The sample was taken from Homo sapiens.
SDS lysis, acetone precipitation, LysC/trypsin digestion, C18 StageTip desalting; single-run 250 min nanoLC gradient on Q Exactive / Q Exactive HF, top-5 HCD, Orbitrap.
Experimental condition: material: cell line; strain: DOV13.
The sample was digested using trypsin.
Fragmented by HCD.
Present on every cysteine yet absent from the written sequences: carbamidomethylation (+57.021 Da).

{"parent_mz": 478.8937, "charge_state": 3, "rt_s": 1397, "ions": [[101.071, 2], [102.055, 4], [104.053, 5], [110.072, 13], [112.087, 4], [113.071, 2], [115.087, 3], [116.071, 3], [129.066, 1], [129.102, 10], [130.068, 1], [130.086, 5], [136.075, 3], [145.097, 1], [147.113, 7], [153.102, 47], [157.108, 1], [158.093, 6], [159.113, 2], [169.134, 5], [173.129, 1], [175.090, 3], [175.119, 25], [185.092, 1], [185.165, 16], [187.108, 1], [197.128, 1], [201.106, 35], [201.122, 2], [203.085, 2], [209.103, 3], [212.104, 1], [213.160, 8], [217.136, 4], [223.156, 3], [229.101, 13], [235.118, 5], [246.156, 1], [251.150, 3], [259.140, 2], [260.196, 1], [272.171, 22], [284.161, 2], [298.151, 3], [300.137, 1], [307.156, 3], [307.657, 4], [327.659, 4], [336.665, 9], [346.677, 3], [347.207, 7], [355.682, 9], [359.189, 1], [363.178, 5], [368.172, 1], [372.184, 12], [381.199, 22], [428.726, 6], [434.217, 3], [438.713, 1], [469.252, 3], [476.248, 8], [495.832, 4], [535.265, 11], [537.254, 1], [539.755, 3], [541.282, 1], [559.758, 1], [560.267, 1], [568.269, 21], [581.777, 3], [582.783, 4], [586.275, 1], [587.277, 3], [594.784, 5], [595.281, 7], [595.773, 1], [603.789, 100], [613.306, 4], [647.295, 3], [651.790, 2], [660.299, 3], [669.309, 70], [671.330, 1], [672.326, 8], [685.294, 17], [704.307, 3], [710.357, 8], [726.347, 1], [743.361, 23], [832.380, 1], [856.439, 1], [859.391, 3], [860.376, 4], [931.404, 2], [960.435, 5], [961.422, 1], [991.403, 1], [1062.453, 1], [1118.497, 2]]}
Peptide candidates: {"PMAGTTDREEATR": 0.99}
Error: +1.7 ppm
Intensity explained: 51%
Backbone bonds with an ion: 9 of 12
Organism: Homo sapiens
Fragment matches: 101.071 [internal AG-CO] | 102.055 [imm. E] | 104.053 [imm. M] | 112.087 [imm. R-NH3] | 129.066 [internal AG] | 157.108 [y1-H2O] | 158.093 [y1-NH3] | 175.090 [internal MA-CO] | 175.119 [y1] | 201.106 [a2] | 203.085 [internal MA] | 229.101 [b2] | 259.140 [y2-NH3] | 300.137 [b3] | 347.207 [y3] | 381.199 [y6 2+] | 438.713 [y7 2+] | 476.248 [y4] | 539.755 [y9 2+] | 559.758 [y10-NH3 2+] | 568.269 [y10 2+] | 587.277 [y5-H2O] | 594.784 [y11-H2O 2+] | 595.281 [y11-NH3 2+] | 603.789 [y11 2+] | 660.299 [y12-H2O 2+] | 669.309 [y12 2+] | 859.391 [y7-NH3] | 960.435 [y8-NH3] | 1118.497 [y10-NH3]